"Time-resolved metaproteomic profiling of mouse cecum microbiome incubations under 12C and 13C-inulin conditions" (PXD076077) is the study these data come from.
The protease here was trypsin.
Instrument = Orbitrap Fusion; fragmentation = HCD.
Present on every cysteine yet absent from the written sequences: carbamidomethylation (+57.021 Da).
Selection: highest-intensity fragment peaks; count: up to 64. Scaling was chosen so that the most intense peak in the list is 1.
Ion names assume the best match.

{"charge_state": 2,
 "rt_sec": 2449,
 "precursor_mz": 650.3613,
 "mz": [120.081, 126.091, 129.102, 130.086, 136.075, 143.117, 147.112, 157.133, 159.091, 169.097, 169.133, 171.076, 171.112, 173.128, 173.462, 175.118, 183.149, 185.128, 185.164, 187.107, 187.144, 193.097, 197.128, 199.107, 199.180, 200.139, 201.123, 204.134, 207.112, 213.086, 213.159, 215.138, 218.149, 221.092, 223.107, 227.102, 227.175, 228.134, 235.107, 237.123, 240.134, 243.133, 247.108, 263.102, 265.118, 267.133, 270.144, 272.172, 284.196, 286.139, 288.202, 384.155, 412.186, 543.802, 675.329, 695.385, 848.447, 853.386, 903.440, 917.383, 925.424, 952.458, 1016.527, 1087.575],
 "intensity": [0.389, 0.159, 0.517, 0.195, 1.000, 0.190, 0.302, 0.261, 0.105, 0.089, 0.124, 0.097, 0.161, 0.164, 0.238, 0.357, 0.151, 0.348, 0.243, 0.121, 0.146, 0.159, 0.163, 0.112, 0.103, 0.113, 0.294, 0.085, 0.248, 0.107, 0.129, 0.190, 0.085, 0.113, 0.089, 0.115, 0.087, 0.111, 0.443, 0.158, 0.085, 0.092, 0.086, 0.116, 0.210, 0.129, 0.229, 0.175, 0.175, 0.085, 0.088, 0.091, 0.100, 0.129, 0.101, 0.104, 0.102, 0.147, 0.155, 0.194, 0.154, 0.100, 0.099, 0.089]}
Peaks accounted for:
147.11: y1
675.33: y6
903.44: y8
1016.53: y9
185.13: b2
284.20: b3
129.10: y1-H2O
130.09: y1-NH3
157.13: a2
Best candidate: IAVLEVDEANVK
Confidence: very likely, 90%
Modifications: none | Molecular formula: C57H98N14O20 | Calculated monoisotopic mass: 1298.7082 Da | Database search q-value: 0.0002 | Residues whose order the peaks leave open: I1-A2, E5-V6, D7-V11